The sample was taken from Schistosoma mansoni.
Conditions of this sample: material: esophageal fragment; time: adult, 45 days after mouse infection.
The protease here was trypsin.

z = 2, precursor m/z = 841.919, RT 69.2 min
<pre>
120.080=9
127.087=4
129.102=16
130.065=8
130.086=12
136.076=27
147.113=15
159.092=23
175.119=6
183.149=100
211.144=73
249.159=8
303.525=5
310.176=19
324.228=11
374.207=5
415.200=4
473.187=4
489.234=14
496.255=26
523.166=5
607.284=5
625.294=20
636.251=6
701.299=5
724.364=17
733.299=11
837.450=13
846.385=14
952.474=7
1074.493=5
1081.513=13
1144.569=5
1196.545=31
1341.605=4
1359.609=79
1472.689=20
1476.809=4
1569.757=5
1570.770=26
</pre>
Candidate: LPIYDEDIVEWYK (99%)
Modifications: none
Elemental formula: C81H115N15O24
Monoisotopic mass: 1681.8239 Da
Share of listed intensity explained: 87%
Residues the ladder does not order: none
Annotated peaks: y1 147.113 | y2 310.176 | y3 496.255 | y4 625.294 | y5 724.364 | y6 837.450 | y7 952.474 | y8 1081.513 | y9 1196.545 | y10 1359.609 | y11 1472.689 | y12 1569.757 | b2 211.144 | b3 324.228 | b7 846.385 | y1-H2O 129.102 | y1-NH3 130.086 | y4-H2O 607.284 | y10-H2O 1341.605 | a2 183.149 | int(PIY) 374.207 | int(VEW) 415.200 | int(DEDI) 473.187 | int(PIYD) 489.234 | int(YDED) 523.166 | int(PIYDED) 733.299 | imm. Y 136.076 | imm. W 159.092